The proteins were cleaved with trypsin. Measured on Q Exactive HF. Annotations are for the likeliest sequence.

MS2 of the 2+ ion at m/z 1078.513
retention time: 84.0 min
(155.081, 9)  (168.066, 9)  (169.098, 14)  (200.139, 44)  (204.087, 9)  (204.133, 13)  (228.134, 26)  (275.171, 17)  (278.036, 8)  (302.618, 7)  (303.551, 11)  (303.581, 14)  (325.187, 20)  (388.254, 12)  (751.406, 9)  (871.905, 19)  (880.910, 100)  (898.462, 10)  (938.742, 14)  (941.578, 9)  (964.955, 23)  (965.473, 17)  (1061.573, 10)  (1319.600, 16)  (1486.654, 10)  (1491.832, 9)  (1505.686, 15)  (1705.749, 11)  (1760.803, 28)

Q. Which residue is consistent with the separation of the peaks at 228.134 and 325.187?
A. A gap of 97.053 fits proline (P), residue mass 97.053.

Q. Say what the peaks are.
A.
  204.133 y2
  275.171 y3
  388.254 y4
  751.406 y7
  898.462 y8
  1319.600 y11
  1505.686 y12
  1760.803 y15
  880.910 y15^2
  964.955 y17^2
  228.134 b2
  325.187 b3
  871.905 y15-H2O^2
  200.139 a2
  155.081 PG internal
  169.098 PA internal

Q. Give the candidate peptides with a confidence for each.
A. NLPAPGTWEEYFESFLAGK, probability 90%

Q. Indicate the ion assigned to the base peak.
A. m/z: 880.910 | Ion: y15^2 | Description: the last 15 residues (PGTWEEYFESFLAGK), charge 2+